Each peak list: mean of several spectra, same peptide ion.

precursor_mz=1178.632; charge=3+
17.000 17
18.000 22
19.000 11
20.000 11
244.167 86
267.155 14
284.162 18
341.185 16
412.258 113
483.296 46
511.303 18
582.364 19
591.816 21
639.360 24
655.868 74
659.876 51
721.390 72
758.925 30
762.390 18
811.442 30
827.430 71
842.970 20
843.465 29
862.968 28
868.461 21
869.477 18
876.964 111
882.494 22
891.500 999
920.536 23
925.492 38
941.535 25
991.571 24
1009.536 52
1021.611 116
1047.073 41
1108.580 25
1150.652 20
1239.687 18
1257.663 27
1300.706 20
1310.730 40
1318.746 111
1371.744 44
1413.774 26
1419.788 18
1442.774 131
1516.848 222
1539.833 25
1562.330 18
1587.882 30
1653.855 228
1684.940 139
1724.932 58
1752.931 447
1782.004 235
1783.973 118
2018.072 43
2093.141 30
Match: KRPEQPALATFAMPDVPPAPTPAEPAATVVAPAPK 99%
Intensity explained: 85%; Bonds covered: 20 of 34
Fragment ions: {"y19++": 891.500, "b16": 1752.931, "y19": 1782.004, "b15": 1653.855, "y16": 1516.848, "y18": 1684.940, "y11": 1021.611, "y4": 412.258, "y14": 1318.746, "b16++": 876.964, "y2": 244.167, "b12++": 655.868, "b13++": 721.390, "b15++": 827.430, "a16": 1724.932, "b19++": 1009.536, "y14++": 659.876, "y5": 483.296, "b19": 2018.072, "y22++": 1047.073, "b12": 1310.730, "b17++": 925.492, "y17": 1587.882, "y16++": 758.925, "y22": 2093.141, "y18++ 13C": 843.465, "b21++": 1108.580, "b9": 991.571, "b5": 639.360, "b8": 920.536, "y19-H2O++": 882.494, "y12": 1150.652, "y18++": 842.970, "y6": 582.364, "y15": 1419.788, "b4": 511.303, "b11": 1239.687, "internal PAAT": 341.185}

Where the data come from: The origin of the sample is Escherichia coli. The fragmentation method was HCD.